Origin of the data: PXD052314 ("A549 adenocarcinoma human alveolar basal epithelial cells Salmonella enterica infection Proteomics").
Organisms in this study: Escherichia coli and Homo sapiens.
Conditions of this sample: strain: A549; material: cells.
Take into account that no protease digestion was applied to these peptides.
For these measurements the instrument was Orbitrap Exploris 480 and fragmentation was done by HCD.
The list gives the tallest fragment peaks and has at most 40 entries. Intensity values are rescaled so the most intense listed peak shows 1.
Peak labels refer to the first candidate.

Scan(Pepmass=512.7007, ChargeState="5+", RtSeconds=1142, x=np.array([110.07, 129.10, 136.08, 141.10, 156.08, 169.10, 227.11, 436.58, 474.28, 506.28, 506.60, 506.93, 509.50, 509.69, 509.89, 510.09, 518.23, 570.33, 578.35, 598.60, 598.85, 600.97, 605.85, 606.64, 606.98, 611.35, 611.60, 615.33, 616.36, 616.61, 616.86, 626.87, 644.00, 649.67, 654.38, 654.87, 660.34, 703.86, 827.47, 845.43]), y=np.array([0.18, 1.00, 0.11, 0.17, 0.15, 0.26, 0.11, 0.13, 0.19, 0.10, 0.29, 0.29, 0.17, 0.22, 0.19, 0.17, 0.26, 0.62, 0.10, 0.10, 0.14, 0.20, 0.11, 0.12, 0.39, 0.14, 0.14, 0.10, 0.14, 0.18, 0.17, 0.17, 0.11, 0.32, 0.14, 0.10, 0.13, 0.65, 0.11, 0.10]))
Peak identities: {"a2": 141.10, "b2": 169.10, "y13^3": 436.58, "b13^3": 474.28, "y11^2": 570.33, "b16^3": 578.35, "y12^2": 605.85, "b11^2": 626.87, "y13^2": 654.38, "y8": 827.47}
Interpretation: PALKTEERKAKPAPSKTQARPVGV (prob. 60%)
Measured neutral mass: 2558.467 Da